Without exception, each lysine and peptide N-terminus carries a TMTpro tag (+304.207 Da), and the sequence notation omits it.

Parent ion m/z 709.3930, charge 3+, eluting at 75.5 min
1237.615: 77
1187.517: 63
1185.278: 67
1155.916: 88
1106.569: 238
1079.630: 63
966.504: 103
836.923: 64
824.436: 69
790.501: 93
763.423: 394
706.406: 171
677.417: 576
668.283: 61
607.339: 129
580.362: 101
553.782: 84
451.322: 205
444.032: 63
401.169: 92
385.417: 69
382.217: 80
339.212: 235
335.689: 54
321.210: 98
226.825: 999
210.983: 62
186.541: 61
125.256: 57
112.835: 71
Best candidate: SGASVGIDDMVIPEK
Confidence in the match: 99%
Modifications: only the fixed ones; Molecular formula: C80[13C]14H158N18[15N]4O30S; Mass error: -0.7 ppm; Intensity explained: 50%; Cleavages seen: 9 of 14; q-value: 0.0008; Observed mass: 2125.157 Da; Order taken from the database: S1-S4, I7-D9
Labelled peaks: y3^2 339.212, int GIDD 401.169, y1 451.322, y2 580.362, b4 607.339, y3 677.417, b5 706.406, b6 763.423, y4 790.501, b9 1106.569, b10 1237.615

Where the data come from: Digestion protease: trypsin. The measurements were made on Orbitrap Fusion Lumos.